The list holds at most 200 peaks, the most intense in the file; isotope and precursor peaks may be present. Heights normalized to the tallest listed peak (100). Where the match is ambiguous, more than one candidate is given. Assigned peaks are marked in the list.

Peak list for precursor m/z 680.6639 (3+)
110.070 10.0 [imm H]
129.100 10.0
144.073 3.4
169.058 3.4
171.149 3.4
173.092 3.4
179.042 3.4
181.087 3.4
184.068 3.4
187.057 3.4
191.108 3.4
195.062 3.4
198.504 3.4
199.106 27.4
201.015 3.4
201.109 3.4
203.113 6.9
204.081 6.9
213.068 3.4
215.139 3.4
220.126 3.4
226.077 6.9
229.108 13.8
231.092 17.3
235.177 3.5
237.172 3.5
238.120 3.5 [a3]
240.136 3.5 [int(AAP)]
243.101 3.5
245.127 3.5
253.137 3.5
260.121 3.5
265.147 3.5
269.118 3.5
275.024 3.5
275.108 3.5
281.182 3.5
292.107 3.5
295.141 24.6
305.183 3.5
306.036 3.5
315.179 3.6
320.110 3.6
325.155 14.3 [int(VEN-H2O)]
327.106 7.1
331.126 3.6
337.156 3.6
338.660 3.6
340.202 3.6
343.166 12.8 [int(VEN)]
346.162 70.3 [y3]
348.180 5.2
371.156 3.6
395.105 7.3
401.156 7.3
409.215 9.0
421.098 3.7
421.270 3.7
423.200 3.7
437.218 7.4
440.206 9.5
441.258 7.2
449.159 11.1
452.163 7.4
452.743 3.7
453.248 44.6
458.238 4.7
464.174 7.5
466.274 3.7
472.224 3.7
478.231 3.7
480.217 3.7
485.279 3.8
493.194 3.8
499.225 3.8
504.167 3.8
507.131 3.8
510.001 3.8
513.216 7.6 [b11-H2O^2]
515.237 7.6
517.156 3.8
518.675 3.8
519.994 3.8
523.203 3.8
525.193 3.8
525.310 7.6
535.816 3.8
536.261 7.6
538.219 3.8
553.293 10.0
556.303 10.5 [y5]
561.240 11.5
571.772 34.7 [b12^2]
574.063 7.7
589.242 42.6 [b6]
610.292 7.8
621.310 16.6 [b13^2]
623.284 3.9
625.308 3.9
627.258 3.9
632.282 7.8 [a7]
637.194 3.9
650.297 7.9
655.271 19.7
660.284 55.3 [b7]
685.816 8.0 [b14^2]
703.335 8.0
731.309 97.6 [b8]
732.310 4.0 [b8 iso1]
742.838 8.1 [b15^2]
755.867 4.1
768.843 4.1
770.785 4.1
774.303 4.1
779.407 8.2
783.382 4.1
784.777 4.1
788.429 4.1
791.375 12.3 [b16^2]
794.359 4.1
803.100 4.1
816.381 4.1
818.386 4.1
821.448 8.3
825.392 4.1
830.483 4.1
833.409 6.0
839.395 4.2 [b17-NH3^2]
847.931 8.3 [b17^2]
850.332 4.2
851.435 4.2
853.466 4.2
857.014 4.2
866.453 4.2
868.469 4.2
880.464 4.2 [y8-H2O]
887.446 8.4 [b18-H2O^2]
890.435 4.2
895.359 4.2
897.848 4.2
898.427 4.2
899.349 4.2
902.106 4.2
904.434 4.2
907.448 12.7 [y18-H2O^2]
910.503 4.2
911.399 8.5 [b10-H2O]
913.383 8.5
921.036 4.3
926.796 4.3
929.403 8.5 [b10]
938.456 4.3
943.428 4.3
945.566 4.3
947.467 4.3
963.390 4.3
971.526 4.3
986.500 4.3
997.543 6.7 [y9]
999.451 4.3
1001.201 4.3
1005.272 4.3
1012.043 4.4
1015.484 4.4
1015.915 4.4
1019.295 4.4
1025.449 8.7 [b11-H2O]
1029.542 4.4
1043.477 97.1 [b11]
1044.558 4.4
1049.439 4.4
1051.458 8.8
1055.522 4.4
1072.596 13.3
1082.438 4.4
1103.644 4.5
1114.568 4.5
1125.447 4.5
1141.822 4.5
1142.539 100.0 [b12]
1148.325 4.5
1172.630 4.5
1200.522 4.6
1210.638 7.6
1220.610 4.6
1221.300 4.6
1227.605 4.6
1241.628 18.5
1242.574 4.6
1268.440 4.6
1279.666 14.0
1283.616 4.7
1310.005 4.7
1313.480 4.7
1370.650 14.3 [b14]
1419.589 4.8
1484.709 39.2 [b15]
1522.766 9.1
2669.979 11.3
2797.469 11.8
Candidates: {"(pyro)-QPGEGHAAPTNVVENPLPET": 0.99}
Molecular formula: C88H134N24O32 | Calculated monoisotopic mass: 2038.9596 Da | Protein's organism: Homo sapiens

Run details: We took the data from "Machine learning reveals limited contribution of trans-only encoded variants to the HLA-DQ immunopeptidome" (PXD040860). The sample analysed here came from Homo sapiens. The sample: run type: fraction series; strain: IHW09023; material: HLA-homozygous B lymphoblastoid cells; medium: RPMI with 15% fetal bovine serum and sodium pyruvate; extract: HLA-DQ-bound peptides (SPVL3 antibody affinity eluate); fraction: RP-HPLC fraction 20. Sample preparation did not include digestion with a protease. These spectra were measured on TripleTOF 5600.